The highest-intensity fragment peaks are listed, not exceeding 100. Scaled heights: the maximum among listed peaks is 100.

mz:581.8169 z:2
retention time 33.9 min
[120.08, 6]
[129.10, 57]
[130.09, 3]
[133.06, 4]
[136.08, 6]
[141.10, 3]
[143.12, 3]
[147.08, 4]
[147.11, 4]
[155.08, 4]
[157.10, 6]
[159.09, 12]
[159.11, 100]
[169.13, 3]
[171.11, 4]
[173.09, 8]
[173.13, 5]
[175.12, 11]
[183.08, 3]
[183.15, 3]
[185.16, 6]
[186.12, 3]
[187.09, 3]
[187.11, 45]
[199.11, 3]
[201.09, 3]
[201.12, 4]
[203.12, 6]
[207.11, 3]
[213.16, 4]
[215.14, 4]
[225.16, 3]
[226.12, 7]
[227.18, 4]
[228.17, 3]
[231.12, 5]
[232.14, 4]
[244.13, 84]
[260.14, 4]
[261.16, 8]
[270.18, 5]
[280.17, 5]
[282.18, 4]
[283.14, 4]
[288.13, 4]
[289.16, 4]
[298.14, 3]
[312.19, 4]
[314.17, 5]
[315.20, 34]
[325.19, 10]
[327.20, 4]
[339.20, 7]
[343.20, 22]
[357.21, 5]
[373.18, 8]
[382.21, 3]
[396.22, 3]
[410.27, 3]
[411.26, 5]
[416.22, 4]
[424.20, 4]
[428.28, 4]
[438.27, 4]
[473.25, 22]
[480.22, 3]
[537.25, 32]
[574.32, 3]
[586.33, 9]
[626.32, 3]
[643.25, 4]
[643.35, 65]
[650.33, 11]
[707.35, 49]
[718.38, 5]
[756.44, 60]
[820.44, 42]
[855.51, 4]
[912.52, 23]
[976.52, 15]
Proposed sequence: SVGVLGLGTM[Oxidation]GR
Conf.: near certain
Chemical formula: C48H87N15O16S; Calculated mass: 1161.6176 Da; Bond coverage: 9 of 11; Specificity: one end was not made by the enzyme; Residues the ladder does not order: S1-V2, T9-M10
Assignments:
175.12,y1 +R
232.14,y2 +G
480.22,y4 +TM[Oxidation]
537.25,y5 +G
650.33,y6 +L
707.35,y7 +G
820.44,y8 +L
976.52,y10 +GV
187.11,b2 +SV
244.13,b3 +G
343.20,b4 +V
416.22,y4-CH4SO
473.25,y5-CH4SO
586.33,y6-CH4SO
643.35,y7-CH4SO
756.44,y8-CH4SO
912.52,y10-CH4SO
226.12,b3-H2O
325.19,b4-H2O
438.27,b5-H2O
159.11,a2
315.20,a4
129.10,int(VG-CO)
143.12,int(LG-CO)
157.10,int(VG)
171.11,int(LG)
185.16,int(VL-CO)
213.16,int(VL)
270.18,int(GVL)
327.20,int(GVLG)

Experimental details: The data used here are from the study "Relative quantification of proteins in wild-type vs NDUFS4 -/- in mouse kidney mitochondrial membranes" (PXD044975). The biological source of the sample is Mus musculus. The study examines how loss of complex I subunit NDUFS4, in a mouse model of Leigh syndrome, affects complex I structure, assembly and function. This dataset gives label-free relative quantification of proteins in kidney mitochondrial membranes from wild-type and ndufs4 knockout littermates, with repeated injections of one sample per genotype. Recorded for this sample: material: kidney mitochondrial membranes; genotype: wild type; health: healthy; time: age 4-5 weeks. Protease used: trypsin. Fragmentation was carried out by HCD, with Q Exactive HF as the instrument.